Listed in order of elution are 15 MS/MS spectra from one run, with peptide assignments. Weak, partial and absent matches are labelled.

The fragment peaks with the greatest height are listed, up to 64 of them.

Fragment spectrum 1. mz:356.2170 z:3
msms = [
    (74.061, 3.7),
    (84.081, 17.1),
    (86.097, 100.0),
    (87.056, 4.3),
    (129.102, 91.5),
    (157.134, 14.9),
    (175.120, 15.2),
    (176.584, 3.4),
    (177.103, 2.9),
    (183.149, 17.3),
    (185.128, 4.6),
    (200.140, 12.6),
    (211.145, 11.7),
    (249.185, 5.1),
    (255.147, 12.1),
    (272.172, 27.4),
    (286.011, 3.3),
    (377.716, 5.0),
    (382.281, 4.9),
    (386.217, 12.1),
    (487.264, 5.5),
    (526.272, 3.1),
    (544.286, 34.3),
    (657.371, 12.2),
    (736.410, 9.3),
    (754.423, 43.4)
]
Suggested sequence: LAKPLGTNPR (confidence 0.99)
Fragment annotation: 74.061 -> imm(T), 84.081 -> imm(K-NH3), 86.097 -> imm(L/I), 87.056 -> imm(N), 157.134 -> a2, 175.120 -> y1, 183.149 -> int(PL-CO), 185.128 -> b2, 200.140 -> int(AK), 211.145 -> int(PL), 255.147 -> y2-NH3, 272.172 -> y2, 377.716 -> y7²⁺, 386.217 -> y3, 487.264 -> y4, 526.272 -> y5-H2O, 544.286 -> y5, 657.371 -> y6, 736.410 -> y7-H2O, 754.423 -> y7

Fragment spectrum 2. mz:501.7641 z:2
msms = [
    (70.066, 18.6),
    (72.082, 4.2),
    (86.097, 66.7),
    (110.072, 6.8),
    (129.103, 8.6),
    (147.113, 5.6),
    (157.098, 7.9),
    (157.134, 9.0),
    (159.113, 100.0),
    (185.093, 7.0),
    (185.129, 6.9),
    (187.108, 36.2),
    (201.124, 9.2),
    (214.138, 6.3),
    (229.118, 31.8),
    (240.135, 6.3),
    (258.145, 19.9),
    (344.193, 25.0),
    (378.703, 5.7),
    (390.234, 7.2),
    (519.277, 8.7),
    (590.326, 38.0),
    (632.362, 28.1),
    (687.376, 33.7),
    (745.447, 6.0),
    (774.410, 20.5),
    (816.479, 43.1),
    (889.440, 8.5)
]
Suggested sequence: IDSPSGTAVR (confidence 0.90)
Fragment annotation: 70.066 -> imm(P), 72.082 -> imm(V), 86.097 -> imm(L/I), 157.098 -> int(SP-CO), 185.093 -> int(SP), 201.124 -> a2, 229.118 -> b2, 344.193 -> y7²⁺, 378.703 -> y8-H2O²⁺, 590.326 -> y6, 687.376 -> y7, 774.410 -> y8, 889.440 -> y9
Likely also present: SVALIEKDK, 2+, precursor 501.80. Ions: 147.113 -> y1, 187.108 -> b2, 258.145 -> b3, 390.234 -> y3, 519.277 -> y4, 632.362 -> y5, 745.447 -> y6, 816.479 -> y7

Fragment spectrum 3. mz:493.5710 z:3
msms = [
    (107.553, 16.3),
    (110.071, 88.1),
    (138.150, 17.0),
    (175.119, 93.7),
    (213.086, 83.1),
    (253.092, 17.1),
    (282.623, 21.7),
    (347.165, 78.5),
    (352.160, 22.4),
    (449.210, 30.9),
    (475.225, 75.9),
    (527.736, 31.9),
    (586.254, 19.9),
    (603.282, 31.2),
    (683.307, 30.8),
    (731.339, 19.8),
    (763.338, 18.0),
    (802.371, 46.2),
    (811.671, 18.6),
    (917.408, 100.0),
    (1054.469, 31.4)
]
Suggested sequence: IPDVHDAQQQGDR (confidence 0.99)
Fragment annotation: 110.071 -> imm(H), 175.119 -> y1, 213.086 -> int(PD), 253.092 -> int(HD), 347.165 -> y3, 352.160 -> int(DVH), 449.210 -> int(PDVH), 475.225 -> y4, 527.736 -> y9²⁺, 586.254 -> y5-NH3, 603.282 -> y5, 683.307 -> y12²⁺, 731.339 -> y6, 802.371 -> y7, 917.408 -> y8, 1054.469 -> y9

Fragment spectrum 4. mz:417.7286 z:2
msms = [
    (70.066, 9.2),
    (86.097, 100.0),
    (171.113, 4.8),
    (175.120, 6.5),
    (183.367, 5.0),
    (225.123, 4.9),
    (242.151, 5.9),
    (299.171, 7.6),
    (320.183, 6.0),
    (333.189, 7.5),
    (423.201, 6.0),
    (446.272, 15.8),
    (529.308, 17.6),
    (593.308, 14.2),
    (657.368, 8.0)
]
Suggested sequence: IQM[Oxidation]LASR (confidence 0.85); or another sequence or form (confidence 0.15)
Fragment annotation: 86.097 -> imm(L/I), 175.120 -> y1, 225.123 -> b2-NH3, 242.151 -> b2, 333.189 -> y3, 446.272 -> y4, 529.308 -> y5-CH4SO, 593.308 -> y5, 657.368 -> y6-CH4SO

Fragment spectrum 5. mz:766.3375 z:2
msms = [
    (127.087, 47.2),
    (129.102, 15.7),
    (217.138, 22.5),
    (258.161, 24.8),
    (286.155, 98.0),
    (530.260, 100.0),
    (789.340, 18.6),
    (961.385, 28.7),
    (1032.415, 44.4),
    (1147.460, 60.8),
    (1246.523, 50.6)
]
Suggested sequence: VWVDAGDGSDPEER (confidence 0.90)
Fragment annotation: 258.161 -> a2, 286.155 -> b2, 530.260 -> y4, 789.340 -> y7, 961.385 -> y9, 1032.415 -> y10, 1147.460 -> y11, 1246.523 -> y12

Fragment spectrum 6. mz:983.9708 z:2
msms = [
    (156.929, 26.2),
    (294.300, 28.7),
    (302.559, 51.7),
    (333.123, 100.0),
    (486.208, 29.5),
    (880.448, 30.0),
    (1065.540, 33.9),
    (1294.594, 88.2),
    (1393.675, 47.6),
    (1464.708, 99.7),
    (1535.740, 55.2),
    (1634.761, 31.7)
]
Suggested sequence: NAM[Oxidation]VAAVNDGQVVEGGYTR (confidence 0.90)
Fragment annotation: 333.123 -> b3, 486.208 -> b5-NH3, 880.448 -> y8, 1065.540 -> y10, 1294.594 -> y12, 1393.675 -> y13, 1464.708 -> y14, 1535.740 -> y15

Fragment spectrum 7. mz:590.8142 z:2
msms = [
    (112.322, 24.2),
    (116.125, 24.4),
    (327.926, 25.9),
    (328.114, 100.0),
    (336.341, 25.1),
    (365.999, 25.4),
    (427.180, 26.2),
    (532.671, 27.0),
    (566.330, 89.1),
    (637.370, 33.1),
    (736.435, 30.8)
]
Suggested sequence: [Acetyl]-SDTVVAPPGAPK (confidence 0.90)
Fragment annotation: 328.114 -> b3-H2O, 427.180 -> b4-H2O, 566.330 -> y6, 637.370 -> y7, 736.435 -> y8

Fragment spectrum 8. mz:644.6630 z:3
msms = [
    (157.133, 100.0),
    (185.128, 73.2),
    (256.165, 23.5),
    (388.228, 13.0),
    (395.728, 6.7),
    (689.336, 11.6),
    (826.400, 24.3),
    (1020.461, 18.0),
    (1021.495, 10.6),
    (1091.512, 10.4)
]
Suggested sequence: AIALETELAGHHWDNVR (confidence 0.90)
Fragment annotation: 157.133 -> a2, 185.128 -> b2, 256.165 -> b3, 388.228 -> y3, 689.336 -> y5, 826.400 -> y6, 1091.512 -> y9

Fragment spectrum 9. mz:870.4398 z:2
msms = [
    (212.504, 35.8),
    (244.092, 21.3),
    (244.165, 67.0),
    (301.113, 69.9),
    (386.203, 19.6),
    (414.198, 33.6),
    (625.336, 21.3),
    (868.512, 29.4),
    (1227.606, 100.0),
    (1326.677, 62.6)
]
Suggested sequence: DGAGLVDDEPVIVTDPK (confidence 0.90)
Fragment annotation: 244.092 -> b3, 244.165 -> y2, 301.113 -> b4, 386.203 -> a5, 414.198 -> b5, 868.512 -> y8, 1227.606 -> y11, 1326.677 -> y12

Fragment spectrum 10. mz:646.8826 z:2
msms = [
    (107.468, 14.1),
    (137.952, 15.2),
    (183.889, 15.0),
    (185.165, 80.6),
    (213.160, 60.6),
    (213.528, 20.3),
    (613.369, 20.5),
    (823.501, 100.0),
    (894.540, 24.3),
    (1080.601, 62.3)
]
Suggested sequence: VLADAPLPELVR (confidence 0.90)
Fragment annotation: 185.165 -> a2, 213.160 -> b2, 613.369 -> y5, 823.501 -> y7, 894.540 -> y8, 1080.601 -> y10

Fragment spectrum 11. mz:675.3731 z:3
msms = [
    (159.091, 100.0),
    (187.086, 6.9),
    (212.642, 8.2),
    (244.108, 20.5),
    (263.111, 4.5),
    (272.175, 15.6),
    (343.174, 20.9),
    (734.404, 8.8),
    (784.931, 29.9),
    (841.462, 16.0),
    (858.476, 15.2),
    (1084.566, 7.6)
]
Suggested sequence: VGWITLNRPEALNALNSR (confidence 0.90)
Fragment annotation: 159.091 -> imm(W), 244.108 -> int(GW), 343.174 -> b3, 734.404 -> y13²⁺, 784.931 -> y14²⁺, 841.462 -> y15²⁺, 858.476 -> y8, 1084.566 -> y10

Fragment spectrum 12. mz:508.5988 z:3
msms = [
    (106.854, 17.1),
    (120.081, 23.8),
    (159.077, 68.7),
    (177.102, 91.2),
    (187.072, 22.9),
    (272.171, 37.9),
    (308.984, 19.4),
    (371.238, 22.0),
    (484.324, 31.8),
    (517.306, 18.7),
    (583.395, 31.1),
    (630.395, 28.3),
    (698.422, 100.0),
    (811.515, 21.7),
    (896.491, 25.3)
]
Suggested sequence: DAQALEHELASLAR (confidence 0.90)
Fragment annotation: 159.077 -> a2, 187.072 -> b2, 517.306 -> y5, 630.395 -> y6, 896.491 -> y8

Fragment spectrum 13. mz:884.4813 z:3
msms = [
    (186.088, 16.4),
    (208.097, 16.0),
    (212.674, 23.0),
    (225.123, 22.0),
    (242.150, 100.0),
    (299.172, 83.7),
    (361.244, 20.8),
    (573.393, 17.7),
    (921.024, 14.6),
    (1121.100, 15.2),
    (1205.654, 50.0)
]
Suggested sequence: IQGLDGEVDLEIRPGVQSGDVLTIK (confidence 0.60); or another sequence or form (confidence 0.40)
Fragment annotation: 186.088 -> int(QG), 225.123 -> b2-NH3, 242.150 -> b2, 299.172 -> b3, 361.244 -> y3, 573.393 -> y5, 1205.654 -> y23²⁺

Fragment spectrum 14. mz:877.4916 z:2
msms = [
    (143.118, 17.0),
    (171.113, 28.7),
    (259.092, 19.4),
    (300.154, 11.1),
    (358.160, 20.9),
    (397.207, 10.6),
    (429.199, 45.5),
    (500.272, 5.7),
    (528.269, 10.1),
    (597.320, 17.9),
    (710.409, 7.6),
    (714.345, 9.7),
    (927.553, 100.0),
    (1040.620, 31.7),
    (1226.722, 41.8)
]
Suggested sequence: AVEEVWLPALDTVIAK (confidence 0.90)
Fragment annotation: 143.118 -> a2, 171.113 -> b2, 259.092 -> int(EE), 300.154 -> b3, 358.160 -> int(VEE), 397.207 -> int(PALD), 429.199 -> b4, 500.272 -> a5, 528.269 -> b5, 597.320 -> int(PALDTV), 714.345 -> b6, 927.553 -> y9, 1040.620 -> y10, 1226.722 -> y11

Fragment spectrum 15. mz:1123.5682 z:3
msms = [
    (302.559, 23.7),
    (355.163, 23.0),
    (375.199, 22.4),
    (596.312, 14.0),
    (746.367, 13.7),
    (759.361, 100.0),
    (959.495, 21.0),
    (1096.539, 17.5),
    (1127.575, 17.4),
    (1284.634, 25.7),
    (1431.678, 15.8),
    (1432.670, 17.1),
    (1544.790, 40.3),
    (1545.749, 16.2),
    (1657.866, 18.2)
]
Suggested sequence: EAVEGFLAEGIPAADIQILFSTHSIPTADAER (confidence 0.90)
Fragment annotation: 355.163 -> int(PAAD), 375.199 -> y3, 746.367 -> b7, 759.361 -> y7, 959.495 -> y9, 1096.539 -> y10, 1284.634 -> b13, 1431.678 -> y13, 1432.670 -> y13 isotope, 1544.790 -> y14, 1657.866 -> y15

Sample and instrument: Organism(s): Microbacterium sp. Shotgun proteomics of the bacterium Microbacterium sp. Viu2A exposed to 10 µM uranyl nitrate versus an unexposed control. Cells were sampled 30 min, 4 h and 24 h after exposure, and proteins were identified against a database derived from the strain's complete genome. Sample details: strain: Viu2A. The digest was prepared with trypsin. MS instrument: Q Exactive HF.